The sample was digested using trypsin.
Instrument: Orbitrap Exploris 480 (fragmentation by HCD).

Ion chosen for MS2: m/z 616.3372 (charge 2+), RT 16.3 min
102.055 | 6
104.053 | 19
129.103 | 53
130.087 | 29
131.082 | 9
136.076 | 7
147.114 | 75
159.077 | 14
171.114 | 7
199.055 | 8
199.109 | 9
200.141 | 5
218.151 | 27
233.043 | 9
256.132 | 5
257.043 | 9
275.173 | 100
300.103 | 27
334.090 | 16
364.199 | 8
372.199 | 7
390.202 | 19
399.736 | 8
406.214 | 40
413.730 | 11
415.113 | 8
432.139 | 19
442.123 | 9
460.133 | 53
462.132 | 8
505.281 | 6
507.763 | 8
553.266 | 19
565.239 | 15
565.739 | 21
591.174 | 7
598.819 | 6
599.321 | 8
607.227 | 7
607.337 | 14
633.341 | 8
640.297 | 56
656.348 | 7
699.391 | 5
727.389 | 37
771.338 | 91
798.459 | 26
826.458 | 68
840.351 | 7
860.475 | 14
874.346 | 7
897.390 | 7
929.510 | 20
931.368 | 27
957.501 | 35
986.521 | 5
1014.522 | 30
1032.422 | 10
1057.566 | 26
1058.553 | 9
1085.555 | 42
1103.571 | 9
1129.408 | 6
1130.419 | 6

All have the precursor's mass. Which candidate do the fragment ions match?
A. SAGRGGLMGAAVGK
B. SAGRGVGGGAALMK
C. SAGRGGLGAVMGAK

Option: C; peptide: SAGRGGLGAVMGAK. b and y ions matched: 7 for A, 5 for B and 19 for C.

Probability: 99%
Annotated peaks: 147.114 y1+; 218.151 y2+; 275.173 y3+; 406.214 y4+; 505.281 y5+; 633.341 y7+; 860.475 y10+; 159.077 b2+; 372.199 b4+; 599.321 b7+; 656.348 b8+; 727.389 b9+; 364.199 b9++; 826.458 b10+; 413.730 b10++; 957.501 b11+; 1014.522 b12+; 507.763 b12++; 1085.555 b13+; 129.103 y1-H2O+; 130.087 y1-NH3+; 200.141 y2-H2O+; 131.082 a2+; 699.391 a9+; 798.459 a10+; 986.521 a12+; 1057.566 a13+; 607.337 p-H2O++; 171.114 int GL; 104.053 M immonium